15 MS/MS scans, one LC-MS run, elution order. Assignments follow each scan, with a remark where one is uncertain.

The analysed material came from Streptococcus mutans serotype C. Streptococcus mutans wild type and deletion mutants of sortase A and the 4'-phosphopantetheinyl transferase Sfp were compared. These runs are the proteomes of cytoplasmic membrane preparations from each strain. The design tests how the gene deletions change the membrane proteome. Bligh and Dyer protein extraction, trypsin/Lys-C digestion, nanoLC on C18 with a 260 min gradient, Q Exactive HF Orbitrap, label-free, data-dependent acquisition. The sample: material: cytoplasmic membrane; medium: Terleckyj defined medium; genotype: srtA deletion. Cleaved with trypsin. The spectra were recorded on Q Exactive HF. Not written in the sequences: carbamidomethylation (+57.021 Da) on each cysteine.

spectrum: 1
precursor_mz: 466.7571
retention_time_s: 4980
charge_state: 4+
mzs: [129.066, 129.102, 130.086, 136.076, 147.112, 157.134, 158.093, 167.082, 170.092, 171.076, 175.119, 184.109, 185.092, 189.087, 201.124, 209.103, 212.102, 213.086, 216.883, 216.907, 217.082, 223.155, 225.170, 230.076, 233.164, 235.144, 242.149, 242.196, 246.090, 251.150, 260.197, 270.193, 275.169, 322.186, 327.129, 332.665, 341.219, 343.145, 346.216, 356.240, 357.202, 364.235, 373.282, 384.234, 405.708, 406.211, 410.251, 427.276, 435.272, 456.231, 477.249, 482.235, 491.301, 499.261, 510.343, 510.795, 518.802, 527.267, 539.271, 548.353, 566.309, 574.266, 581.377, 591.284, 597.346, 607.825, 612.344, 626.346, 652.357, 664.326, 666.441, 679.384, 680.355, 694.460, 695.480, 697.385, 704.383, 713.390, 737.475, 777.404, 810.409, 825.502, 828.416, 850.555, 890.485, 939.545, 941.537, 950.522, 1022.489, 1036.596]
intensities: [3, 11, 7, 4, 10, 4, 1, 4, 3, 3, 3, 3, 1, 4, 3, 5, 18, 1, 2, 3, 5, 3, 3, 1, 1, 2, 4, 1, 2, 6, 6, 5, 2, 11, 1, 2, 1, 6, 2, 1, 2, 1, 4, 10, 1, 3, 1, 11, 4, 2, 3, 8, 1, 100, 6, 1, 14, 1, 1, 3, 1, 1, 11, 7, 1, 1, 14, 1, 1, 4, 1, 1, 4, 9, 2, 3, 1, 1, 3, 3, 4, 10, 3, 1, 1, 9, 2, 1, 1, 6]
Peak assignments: 499.26 b4, 212.10 int(PN), 612.34 b5, 518.80 y9^2+, 581.38 y5, 129.10 y1-18, 322.19 int(LAH), 384.23 b3, 147.11 y1, 825.50 y7, 939.55 y8, 694.46 y6, 482.24 b4-17, 130.09 y1-17, 510.34 y4, 343.15 int(PNM), 251.15 int(HL), 1036.60 y9, 260.20 y2, 270.19 b2, 209.10 int(AH), 217.08 int(TD), 810.41 b7-18, 373.28 y3, 664.33 int(PNMLAH), 435.27 int(LAHL), 189.09 int(TD-28), 184.11 b3-17^2+, 828.42 b7, 223.16 int(HL-28), 456.23 int(PNML), 246.09 int(NM), 357.20 b6^2+, 242.20 a2, 356.24 a3, 230.08 int(ND), 364.24 int(HLL), 527.27 int(PNMLA), 327.13 int(DPN), 185.09 int(DP-28), 405.71 b7-18^2+, 213.09 int(DP), 713.39 b6, 1022.49 b9-17
Candidate: RINDLTDPNMLAHLLK, probability 0.99
Neutral mass: 1862.999 Da

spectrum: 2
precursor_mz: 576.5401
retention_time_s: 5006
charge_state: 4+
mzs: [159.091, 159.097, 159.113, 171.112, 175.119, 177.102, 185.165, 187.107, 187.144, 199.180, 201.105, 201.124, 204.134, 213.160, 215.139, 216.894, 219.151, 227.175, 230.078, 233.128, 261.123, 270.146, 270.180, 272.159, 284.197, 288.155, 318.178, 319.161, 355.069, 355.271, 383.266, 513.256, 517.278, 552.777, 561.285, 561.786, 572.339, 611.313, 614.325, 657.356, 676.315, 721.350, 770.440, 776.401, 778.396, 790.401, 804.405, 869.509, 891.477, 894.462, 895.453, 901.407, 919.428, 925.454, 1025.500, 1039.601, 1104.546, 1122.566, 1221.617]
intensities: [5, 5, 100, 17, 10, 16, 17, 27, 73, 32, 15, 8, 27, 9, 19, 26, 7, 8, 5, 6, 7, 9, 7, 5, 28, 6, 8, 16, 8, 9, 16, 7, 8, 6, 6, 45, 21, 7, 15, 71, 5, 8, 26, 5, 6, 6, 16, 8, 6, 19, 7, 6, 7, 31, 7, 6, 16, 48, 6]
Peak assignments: 159.11 a2, 1122.57 y10, 561.79 y10^2+, 187.11 b2, 204.13 y2, 894.46 y8, 1104.55 y10-18, 319.16 y3, 270.15 b3-18, 318.18 int(IGF), 513.26 y9^2+, 611.31 y11^2+, 1025.50 y9, 552.78 y10-18^2+, 288.16 b3, 1221.62 y11, 561.29 int(PMGFK), 676.32 int(PMGFKD), 272.16 int(TIG)
Candidate: SVTIGFDNTFVPMGFKDKN[+0.9840]GK, probability 0.85
Neutral mass: 2302.131 Da

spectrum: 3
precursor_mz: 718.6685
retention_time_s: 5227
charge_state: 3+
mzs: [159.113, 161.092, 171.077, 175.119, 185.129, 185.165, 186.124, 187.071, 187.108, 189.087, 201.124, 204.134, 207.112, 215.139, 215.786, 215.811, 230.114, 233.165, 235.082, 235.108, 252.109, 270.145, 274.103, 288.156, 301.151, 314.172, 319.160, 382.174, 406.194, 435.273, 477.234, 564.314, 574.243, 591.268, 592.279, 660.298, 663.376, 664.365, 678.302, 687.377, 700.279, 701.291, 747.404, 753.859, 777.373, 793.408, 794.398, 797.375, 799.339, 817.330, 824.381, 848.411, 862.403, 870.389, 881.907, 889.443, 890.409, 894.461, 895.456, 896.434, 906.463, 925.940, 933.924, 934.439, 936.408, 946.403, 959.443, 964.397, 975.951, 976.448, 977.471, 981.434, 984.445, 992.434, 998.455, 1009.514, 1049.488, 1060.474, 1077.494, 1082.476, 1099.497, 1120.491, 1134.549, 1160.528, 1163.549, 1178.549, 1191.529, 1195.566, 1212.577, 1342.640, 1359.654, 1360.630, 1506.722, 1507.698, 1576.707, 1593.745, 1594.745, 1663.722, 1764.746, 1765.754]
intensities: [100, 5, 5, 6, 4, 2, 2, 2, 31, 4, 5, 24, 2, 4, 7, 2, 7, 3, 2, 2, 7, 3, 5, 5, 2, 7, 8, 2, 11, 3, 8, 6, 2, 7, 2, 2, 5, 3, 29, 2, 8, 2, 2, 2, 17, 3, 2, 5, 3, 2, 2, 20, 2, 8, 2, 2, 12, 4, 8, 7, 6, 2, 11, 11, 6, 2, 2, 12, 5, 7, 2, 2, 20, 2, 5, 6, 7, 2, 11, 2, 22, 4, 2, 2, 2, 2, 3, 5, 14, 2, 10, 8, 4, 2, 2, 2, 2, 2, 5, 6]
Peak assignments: no assignments
Candidate: no reliable match
Neutral mass: 2152.984 Da

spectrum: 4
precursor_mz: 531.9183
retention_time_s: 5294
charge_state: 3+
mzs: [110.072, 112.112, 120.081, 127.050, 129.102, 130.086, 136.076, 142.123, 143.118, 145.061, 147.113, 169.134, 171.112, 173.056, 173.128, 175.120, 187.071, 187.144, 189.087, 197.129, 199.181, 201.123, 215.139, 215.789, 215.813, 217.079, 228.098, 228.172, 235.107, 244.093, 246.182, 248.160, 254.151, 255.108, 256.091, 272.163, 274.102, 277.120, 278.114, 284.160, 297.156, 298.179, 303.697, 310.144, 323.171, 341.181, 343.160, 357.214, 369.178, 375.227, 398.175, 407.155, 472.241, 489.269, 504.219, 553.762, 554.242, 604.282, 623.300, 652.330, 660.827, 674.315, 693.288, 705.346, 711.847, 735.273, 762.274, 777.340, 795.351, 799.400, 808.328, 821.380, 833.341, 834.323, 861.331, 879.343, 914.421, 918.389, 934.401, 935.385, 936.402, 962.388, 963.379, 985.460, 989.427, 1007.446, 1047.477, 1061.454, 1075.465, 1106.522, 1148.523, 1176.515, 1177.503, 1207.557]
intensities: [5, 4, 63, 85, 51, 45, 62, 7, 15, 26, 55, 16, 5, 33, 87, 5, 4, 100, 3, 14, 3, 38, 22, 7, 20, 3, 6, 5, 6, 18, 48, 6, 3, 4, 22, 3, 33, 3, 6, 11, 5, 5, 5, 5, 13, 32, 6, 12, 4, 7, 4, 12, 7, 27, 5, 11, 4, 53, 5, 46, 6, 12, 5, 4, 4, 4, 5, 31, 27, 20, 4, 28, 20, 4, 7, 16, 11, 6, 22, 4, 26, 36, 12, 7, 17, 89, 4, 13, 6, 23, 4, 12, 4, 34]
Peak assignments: 187.14 int(TI-28), 1007.45 y8, 173.13 int(TV-28), 120.08 imm F, 136.08 imm Y, 147.11 y1, 604.28 y10^2+, 129.10 y1-18, 246.18 y2, 652.33 y5, 130.09 y1-17, 201.12 int(TV), 1207.56 y10, 173.06 b2, 274.10 b3, 777.34 b8-18, 489.27 y4, 795.35 b8, 145.06 a2, 936.40 y7, 1106.52 y9, 215.14 int(TI), 256.09 b3-18, 799.40 y6, 244.09 int(NE), 989.43 y8-18, 143.12 int(VA-28), 197.13 int(TI-18), 357.21 y3-18, 407.16 int(YNE), 553.76 y9^2+, 375.23 y3, 472.24 y4-17, 660.83 y11^2+, 918.39 y7-18, 343.16 int(NEV), 278.11 int(YN), 171.11 int(VA), 228.17 y2-18, 369.18 b4-18, 272.16 int(TVA), 254.15 int(TVA-18)
Candidate: GDTITVADFYNEVK plus a sodium ion in place of a proton (+21.982 Da), site not determined, probability 0.90
Neutral mass: 1592.733 Da

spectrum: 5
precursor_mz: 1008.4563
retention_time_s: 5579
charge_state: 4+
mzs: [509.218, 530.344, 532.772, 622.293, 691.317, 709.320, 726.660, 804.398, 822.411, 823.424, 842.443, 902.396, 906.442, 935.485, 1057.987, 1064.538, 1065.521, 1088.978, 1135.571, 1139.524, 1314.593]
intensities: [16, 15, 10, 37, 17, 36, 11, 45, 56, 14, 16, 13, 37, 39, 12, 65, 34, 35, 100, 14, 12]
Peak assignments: 1135.57 b11, 1064.54 b10, 822.41 b8, 804.40 b8-18, 935.49 b9, 906.44 y7, 622.29 b6, 709.32 b7, 1088.98 y18^2+, 691.32 b7-18, 509.22 b5, 842.44 y7-64, 530.34 y4, 1139.52 y19^2+, 902.40 y15^2+, 532.77 b10^2+
Candidate: AANDHLSILEAWSDNDTPYLHDDGDNMINM[+15.9949]DNKLR with an M+1 precursor, probability 0.80; or AANDHLSILEAWSDNDTPYLHDDGDNM[+15.9949]INMDNKLR with an M+1 precursor, probability 0.05
Neutral mass: 4029.796 Da (M+1 peak)

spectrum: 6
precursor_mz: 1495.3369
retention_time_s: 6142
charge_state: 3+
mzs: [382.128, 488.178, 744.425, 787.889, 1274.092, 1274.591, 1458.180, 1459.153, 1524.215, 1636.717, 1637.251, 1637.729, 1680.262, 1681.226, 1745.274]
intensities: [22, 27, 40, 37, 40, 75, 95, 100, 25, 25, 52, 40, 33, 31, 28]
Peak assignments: 1458.18 y26^2+, 1274.59 y22^2+ isotope, 1274.09 y22^2+, 744.43 y5, 787.89 y13^2+, 1680.26 y30^2+, 488.18 b4-17
Candidate: QNFDFDLNESPEMPAAEPQQTQSSSEPQQSAFGDWNLRR with an M+2 precursor, probability 0.35; or QN[+0.9840]FDFDLNESPEMPAAEPQQTQSSSEPQQSAFGDWNLRR with an M+1 precursor, probability 0.15; or QNFDFDLN[+0.9840]ESPEMPAAEPQQTQSSSEPQQSAFGDWNLRR with an M+1 precursor, probability 0.05
Neutral mass: 4482.989 Da (M+2 peak)

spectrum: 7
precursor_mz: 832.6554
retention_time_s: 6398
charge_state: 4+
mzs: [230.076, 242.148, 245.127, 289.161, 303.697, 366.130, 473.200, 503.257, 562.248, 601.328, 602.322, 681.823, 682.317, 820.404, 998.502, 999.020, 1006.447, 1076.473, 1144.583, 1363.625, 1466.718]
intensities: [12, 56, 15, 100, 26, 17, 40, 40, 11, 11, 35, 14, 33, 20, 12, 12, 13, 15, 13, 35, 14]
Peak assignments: 289.16 y2, 242.15 b2, 503.26 y4, 473.20 int(PPYD), 602.32 y5, 1363.63 y12, 682.32 y12^2+, 820.40 y7, 366.13 int(SYD), 245.13 int(FP), 1006.45 y9, 230.08 int(DN)
Candidate: IQSYDLTILEDNKHFFPPYDASMVVN[+0.9840]NR, probability 0.85
Neutral mass: 3326.592 Da

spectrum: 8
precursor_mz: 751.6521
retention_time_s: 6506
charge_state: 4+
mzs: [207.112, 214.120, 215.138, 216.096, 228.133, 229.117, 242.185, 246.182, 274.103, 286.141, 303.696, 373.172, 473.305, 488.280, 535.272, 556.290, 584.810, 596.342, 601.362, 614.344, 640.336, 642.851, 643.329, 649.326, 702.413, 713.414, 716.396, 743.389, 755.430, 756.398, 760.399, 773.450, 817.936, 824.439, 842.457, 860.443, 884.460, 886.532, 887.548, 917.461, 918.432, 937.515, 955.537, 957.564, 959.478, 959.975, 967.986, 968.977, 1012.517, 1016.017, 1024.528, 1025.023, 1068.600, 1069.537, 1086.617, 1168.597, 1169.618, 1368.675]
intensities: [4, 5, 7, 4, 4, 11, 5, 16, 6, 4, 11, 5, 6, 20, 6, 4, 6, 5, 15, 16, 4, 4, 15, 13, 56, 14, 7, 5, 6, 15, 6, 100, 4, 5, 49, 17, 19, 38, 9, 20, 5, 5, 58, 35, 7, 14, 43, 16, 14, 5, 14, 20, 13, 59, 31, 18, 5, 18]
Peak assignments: 955.54 b9, 842.46 b8, 967.99 y17^2+, 917.46 y16^2+, 1025.02 y18^2+ isotope, 860.44 y15^2+, 246.18 y2, 614.34 b6, 713.41 b7, 1024.53 y18^2+, 959.98 y17-17^2+ isotope, 959.48 y17-17^2+, 716.40 y12^2+, 473.31 y4, 274.10 int(TGD), 824.44 b8-18, 373.17 int(TGDV), 596.34 b6-18, 1016.02 y18-17^2+, 242.19 b2, 642.85 y11^2+
Candidate: LKTGDVVEIITNSNSFGPSRDWINIVK with an M+1 precursor, probability 0.90
Neutral mass: 3002.579 Da (M+1 peak)

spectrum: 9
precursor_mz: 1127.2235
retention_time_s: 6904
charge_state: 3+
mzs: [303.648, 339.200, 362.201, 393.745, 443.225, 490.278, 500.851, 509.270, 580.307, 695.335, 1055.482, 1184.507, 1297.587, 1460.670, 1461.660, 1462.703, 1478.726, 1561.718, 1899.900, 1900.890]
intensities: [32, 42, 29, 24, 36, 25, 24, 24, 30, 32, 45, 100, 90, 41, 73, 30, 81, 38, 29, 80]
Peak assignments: 1184.51 y10, 1297.59 y11, 1478.73 b14, 1900.89 y16 isotope, 1055.48 y9, 339.20 int(PIQ), 1460.67 y12, 1561.72 y13, 443.23 b4, 695.34 y6, 580.31 y5, 1899.90 y16, 362.20 y3, 509.27 y4
Candidate: KAQDGKDVYTTLSAPIQTYLETQMDAFQSK with an M+2 precursor, probability 0.85
Neutral mass: 3378.649 Da (M+2 peak)

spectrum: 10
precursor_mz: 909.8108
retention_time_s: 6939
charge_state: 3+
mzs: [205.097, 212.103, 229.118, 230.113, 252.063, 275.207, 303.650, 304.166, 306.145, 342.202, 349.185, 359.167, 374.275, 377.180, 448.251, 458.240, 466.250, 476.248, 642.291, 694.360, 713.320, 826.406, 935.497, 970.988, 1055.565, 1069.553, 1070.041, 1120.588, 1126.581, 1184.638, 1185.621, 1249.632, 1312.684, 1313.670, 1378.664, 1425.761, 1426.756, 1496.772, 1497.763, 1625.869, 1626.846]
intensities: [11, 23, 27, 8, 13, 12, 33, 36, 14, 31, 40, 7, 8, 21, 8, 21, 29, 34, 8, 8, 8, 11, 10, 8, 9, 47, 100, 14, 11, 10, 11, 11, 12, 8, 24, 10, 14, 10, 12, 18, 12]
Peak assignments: 1070.04 y17^2+, 349.19 a4, 304.17 int(GFV), 476.25 b5, 212.10 b3-18, 377.18 b4, 458.24 b5-18, 306.15 int(TGF), 1426.76 y11, 1626.85 y13, 275.21 y2, 205.10 int(GF), 1126.58 y18^2+, 1184.64 y9, 1313.67 y10, 713.32 int(PTWQEA), 448.25 a5, 374.28 y3, 970.99 y15^2+, 230.11 b3, 359.17 b4-18
Candidate: ATGFVIPTWQEALQ[+0.9840]EFYKQDVKK, probability 0.40; or ATGFVIPTWQEALQEFYKQ[+0.9840]DVKK, probability 0.30; or ATGFVIPTWQ[+0.9840]EALQEFYKQDVKK, probability 0.15
Neutral mass: 2726.411 Da

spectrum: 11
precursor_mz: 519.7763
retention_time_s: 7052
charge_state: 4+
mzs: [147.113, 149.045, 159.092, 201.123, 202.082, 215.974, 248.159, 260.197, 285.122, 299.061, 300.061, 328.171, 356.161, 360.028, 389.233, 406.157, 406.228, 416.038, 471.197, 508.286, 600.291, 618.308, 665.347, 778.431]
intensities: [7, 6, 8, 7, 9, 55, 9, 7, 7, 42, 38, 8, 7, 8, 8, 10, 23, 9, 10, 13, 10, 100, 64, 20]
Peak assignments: 618.31 y6, 406.23 y4, 471.20 b4-18, 248.16 y2, 202.08 b2, 159.09 imm W, 285.12 b3-18, 147.11 y1
Candidate: NSTWAPSFLIQVLPDGTTK with an M+1 precursor, probability 0.90
Neutral mass: 2075.076 Da (M+1 peak)

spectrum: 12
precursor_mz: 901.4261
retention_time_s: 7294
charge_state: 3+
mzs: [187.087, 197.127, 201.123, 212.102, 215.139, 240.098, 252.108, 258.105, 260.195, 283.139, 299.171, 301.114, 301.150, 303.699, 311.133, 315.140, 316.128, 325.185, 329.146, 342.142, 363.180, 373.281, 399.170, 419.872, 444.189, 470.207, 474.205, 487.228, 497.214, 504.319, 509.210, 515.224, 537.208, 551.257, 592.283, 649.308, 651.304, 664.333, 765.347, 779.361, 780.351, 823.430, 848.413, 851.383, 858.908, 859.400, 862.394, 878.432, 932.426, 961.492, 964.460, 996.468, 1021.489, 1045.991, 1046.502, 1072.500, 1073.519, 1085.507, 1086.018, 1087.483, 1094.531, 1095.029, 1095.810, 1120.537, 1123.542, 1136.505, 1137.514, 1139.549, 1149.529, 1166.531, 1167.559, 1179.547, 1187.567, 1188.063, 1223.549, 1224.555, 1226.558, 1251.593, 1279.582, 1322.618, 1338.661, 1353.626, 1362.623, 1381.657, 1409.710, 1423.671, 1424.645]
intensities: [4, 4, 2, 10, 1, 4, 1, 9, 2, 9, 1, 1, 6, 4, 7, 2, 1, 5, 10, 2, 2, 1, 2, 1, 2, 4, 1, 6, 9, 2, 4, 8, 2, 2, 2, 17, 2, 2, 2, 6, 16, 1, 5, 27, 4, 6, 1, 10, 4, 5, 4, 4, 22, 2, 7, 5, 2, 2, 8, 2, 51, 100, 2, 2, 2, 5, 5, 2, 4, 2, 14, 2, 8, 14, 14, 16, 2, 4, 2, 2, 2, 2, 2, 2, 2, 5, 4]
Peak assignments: no assignments
Candidate: no peptide assigned
Neutral mass: 2701.256 Da

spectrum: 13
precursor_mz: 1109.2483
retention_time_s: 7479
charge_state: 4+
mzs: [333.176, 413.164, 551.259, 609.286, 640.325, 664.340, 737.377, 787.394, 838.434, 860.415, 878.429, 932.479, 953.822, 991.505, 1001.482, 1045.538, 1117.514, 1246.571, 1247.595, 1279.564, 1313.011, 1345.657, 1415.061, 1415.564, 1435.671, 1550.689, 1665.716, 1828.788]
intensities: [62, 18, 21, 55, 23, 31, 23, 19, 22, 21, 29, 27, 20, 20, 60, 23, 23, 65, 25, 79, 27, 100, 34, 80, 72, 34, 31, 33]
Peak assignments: 1345.66 b13, 1415.56 y24^2+ isotope, 1279.56 y10, 1435.67 y12, 1246.57 b12, 333.18 y3, 1001.48 y8, 609.29 y5, 1550.69 y13, 1415.06 y24^2+, 1828.79 y15, 1665.72 y14, 664.34 b13-18^2+, 1313.01 y22^2+, 737.38 y6, 838.43 y7, 413.16 int(PGEE)
Candidate: AIETAGYKPGEEVFLGFDCASSEFYDN[+0.9840]GVYDYTKFEGEK, probability 0.90
Neutral mass: 4432.964 Da

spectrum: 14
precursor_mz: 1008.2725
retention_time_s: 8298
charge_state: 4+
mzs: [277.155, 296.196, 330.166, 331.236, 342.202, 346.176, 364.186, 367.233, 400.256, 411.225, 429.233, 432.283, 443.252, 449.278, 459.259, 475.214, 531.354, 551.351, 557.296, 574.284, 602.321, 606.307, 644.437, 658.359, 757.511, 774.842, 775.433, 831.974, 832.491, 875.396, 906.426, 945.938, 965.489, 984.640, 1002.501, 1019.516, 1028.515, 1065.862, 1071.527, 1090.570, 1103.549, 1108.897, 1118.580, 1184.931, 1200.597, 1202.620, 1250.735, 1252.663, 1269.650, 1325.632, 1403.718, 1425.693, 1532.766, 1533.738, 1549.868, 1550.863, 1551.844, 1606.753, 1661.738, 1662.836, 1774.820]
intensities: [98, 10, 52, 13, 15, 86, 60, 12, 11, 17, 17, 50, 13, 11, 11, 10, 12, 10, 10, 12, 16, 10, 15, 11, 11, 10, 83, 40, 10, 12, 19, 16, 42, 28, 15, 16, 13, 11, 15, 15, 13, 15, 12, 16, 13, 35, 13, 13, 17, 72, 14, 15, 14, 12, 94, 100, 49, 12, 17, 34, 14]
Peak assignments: 1550.86 y14 isotope, 277.16 b2, 1549.87 y14, 346.18 b3-18, 775.43 y14^2+, 364.19 b3, 330.17 int(SIE), 432.28 y4, 831.97 y15^2+, 984.64 y9, 429.23 int(SIEV), 644.44 y6, 342.20 int(IEV), 1532.77 y28-17^2+, 1250.74 y11, 1200.60 b11-18, 443.25 int(LSIE), 331.24 y3, 531.35 y5, 757.51 y7, 459.26 b4-18, 606.31 b5
Candidate: YLSIEVLEEAASWHISHDLGDIPSDEHNLLLVTALK with an M+2 precursor, probability 0.90
Neutral mass: 4029.061 Da (M+2 peak)

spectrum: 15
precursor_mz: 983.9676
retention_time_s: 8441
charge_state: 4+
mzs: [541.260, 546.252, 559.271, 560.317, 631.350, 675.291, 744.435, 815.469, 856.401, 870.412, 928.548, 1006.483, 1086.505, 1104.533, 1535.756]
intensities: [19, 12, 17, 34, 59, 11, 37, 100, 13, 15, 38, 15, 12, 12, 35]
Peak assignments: 815.47 y8, 631.35 y6, 928.55 y9, 744.44 y7, 1535.76 y14, 560.32 y5, 541.26 b5-18, 559.27 b5, 870.41 b8, 1086.51 b10-18, 1104.53 b10, 546.25 int(PDVYA)
Candidate: QETSIPDVYAIGDCATVYDN[+0.9840]AINDTNYIALASNALR, probability 0.40; or QETSIPDVYAIGDCATVYDNAINDTNYIALASNALR with an M+1 precursor, probability 0.25; or QETSIPDVYAIGDCATVYDNAIN[+0.9840]DTNYIALASNALR, probability 0.10; or QETSIPDVYAIGDCATVYDNAINDTN[+0.9840]YIALASNALR, probability 0.10
Neutral mass: 3931.841 Da